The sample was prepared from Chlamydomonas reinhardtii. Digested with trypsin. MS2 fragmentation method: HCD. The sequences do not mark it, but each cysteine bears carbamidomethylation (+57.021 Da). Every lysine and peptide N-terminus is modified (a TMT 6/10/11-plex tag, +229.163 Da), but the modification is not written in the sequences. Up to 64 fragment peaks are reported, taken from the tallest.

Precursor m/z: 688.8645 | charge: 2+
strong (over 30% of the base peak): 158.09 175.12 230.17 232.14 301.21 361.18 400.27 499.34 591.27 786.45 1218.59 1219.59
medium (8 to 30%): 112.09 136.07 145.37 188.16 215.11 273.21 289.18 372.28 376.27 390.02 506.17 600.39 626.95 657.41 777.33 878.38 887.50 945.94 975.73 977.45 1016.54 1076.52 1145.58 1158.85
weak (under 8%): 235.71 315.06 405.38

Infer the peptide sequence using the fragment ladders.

For precursor m/z 688.8645 and charge 2+: neutral mass 1375.714 Da.

y series, C-terminal residue first, counted from water plus a proton (19.018):
y1 175.12: +156.10 = R
y2 232.14: +57.02 = G
y3 361.18: +129.04 = E
y5 591.27: +230.09 = a gap (could be E + T, or M + V, in either order)
y(n) 777.33: +186.06 = a gap (could be W, or A + D, or E + G, in either order)
y(n) 878.38: +101.05 = T
y(n) 977.45: +99.07 = V
y(n) 1076.52: +99.07 = V
Subtract the last y ion from the whole peptide (MH+): 300.20 = A with the terminal +229.16

b series | from N-terminus | start H+ (1.007):
b1 301.21: +300.20 = A with the terminal +229.16
b2 400.27: +99.06 = V
b3 499.34: +99.07 = V
b4 600.39: +101.05 = T
b5 657.41: +57.02 = G
b6 786.45: +129.04 = E
b7 887.50: +101.05 = T
b8 1016.54: +129.04 = E
b9 1145.58: +129.04 = E
Last b ion to MH+ minus water: 213.13 = a gap (could be G + R, or N + V, in either order)

The peptide comes out as AVVTGETEEGR, calculated mass 1375.715 Da.

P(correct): 0.99
Assigned peaks: 230.17 = whole tag; 301.21 = b1; 400.27 = b2; 232.14 = y2; 175.12 = y1; 499.34 = b3; 591.27 = y5; 158.09 = y1-NH3; 361.18 = y3; 786.45 = b6; 112.09 = R-NH3 immonium; 977.45 = y9; 1016.54 = b8; 600.39 = b4; 273.21 = a1; 372.28 = a2; 1076.52 = y10; 878.38 = y8; 777.33 = y7; 657.41 = b5; 887.50 = b7; 1145.58 = b9; 215.11 = y2-NH3